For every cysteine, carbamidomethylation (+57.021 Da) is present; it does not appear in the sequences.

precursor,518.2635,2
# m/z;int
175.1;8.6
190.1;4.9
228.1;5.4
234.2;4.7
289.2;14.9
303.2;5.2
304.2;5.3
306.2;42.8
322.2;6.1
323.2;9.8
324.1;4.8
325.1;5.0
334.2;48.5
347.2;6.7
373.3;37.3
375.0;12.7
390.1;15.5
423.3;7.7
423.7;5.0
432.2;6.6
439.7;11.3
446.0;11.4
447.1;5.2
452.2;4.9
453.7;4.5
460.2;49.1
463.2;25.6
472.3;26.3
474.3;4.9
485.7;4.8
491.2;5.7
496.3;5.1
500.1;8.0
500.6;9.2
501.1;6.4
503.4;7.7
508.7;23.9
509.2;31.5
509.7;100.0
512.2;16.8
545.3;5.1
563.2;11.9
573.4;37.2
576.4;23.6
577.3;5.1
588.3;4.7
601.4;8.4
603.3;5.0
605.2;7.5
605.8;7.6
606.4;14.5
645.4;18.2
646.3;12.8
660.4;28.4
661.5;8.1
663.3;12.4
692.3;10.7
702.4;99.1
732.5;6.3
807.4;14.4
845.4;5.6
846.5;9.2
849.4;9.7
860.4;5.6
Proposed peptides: {"WFELSPTR": "99%"}
Elemental formula: C49H70N12O13
Monoisotopic mass: 1034.5185 Da
Error: -5.9 ppm
Matched intensity: 52%
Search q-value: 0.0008
Organism: Prymnesium parvum
Order taken from the database: P6-T7
Interpreted peaks:
y1	175.1
a2	306.2
b2	334.2
y3	373.3
y4	460.2
b3	463.2
precursor-18(2+)	509.7
y5	573.4
b4	576.4
b4 isotope	577.3
b5-18	645.4
b5	663.3
y6	702.4
y7	849.4

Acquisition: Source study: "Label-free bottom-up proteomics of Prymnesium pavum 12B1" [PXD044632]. The sample derives from Prymnesium parvum. The sample: strain: 12B1; material: lyophilized cell pellet; extract: tryptic peptides (urea/SDS lysate). enzyme=trypsin. Note that the data were acquired on Orbitrap Fusion with CID fragmentation. Fragment m/z values are accurate only to about 0.5.